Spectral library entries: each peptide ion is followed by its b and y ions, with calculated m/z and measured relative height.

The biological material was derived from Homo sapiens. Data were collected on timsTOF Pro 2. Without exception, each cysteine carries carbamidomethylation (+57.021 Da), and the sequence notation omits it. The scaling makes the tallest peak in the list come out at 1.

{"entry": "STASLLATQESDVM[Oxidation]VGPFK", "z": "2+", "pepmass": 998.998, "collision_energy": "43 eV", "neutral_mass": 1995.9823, "masses": [260.124, 347.156, 391.234, 448.255, 460.240, 547.324, 573.324, 644.361, 694.359, 745.409, 793.428, 873.468, 908.455, 995.487, 1002.510, 1124.529, 1252.588, 1353.635, 1424.673, 1537.757], "heights": [0.67, 0.47, 0.40, 1.00, 0.70, 0.41, 0.20, 0.51, 0.46, 0.44, 0.09, 0.18, 0.07, 0.39, 0.27, 0.07, 0.31, 0.42, 0.28, 0.15], "label": ["b3", "b4", "y3", "y4", "b5", "y5", "b6", "b7", "y6", "b8", "y7", "b9", "y8", "y9", "b10", "y10", "y11", "y12", "y13", "y14"]}

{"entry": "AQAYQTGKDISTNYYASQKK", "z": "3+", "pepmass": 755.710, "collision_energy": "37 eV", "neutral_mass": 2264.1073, "masses": [271.140, 275.208, 501.256, 538.772, 561.336, 562.262, 724.399, 773.399, 801.910, 1033.513, 1076.537], "heights": [0.32, 0.30, 0.31, 0.14, 0.17, 0.25, 0.54, 0.69, 1.00, 0.51, 0.39], "label": ["b3", "y2", "y8++", "b10++", "y5", "b5", "y6", "y13++", "y14++", "y18++", "b10"]}

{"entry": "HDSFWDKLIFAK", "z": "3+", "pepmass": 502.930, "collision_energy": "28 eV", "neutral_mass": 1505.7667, "masses": [218.150, 253.093, 340.125, 365.218, 478.302, 487.194, 515.243, 571.785, 584.332, 591.386, 627.848, 673.273, 685.361, 719.481, 788.300, 834.508, 916.395, 1020.588, 1029.479], "heights": [0.47, 0.42, 1.00, 0.86, 0.24, 0.62, 0.48, 0.57, 0.22, 0.48, 0.21, 0.93, 0.12, 0.27, 0.26, 0.20, 0.32, 0.21, 0.44], "label": ["y2", "b2", "b3", "y3", "y4", "b4", "b8++", "b9++", "y9++", "y5", "y10++", "b5", "y11++", "y6", "b6", "y7", "b7", "y8", "b8"]}

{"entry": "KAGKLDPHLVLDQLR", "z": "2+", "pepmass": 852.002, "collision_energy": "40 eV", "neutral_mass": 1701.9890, "masses": [385.256, 416.262, 498.340, 531.289, 613.367, 644.373, 743.441, 847.478, 856.525, 960.562, 1059.631, 1090.637, 1205.664, 1287.742, 1318.748, 1446.843, 1503.864, 1528.885], "heights": [0.53, 0.12, 1.00, 0.61, 0.91, 0.53, 0.11, 0.11, 0.30, 0.30, 0.54, 0.48, 0.24, 0.26, 0.61, 0.29, 0.11, 0.63], "label": ["b4", "y3", "b5", "y4", "b6", "y5", "y6", "b8", "y7", "b9", "b10", "y9", "y10", "b12", "y11", "y12", "y13", "b14"]}

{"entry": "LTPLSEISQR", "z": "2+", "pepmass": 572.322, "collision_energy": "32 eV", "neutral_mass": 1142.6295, "masses": [303.178, 390.210, 503.294, 632.336, 719.368, 832.452, 929.505, 1030.553], "heights": [0.08, 0.42, 0.15, 0.13, 1.00, 0.20, 0.30, 0.14], "label": ["y2", "y3", "y4", "y5", "y6", "y7", "y8", "y9"]}

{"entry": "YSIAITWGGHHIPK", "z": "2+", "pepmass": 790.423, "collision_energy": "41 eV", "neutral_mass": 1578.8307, "masses": [244.166, 357.250, 364.187, 435.224, 494.309, 548.308, 649.356, 688.389, 745.410, 931.490, 1032.537, 1086.537, 1145.621, 1216.659, 1223.596, 1336.680, 1416.775], "heights": [0.25, 0.26, 0.29, 0.59, 1.00, 0.10, 0.20, 0.20, 0.63, 0.20, 0.06, 0.19, 0.31, 0.12, 0.29, 0.36, 0.07], "label": ["y2", "y3", "b3", "b4", "y4", "b5", "b6", "y6", "y7", "y8", "y9", "b10", "y10", "y11", "b11", "b12", "y13"]}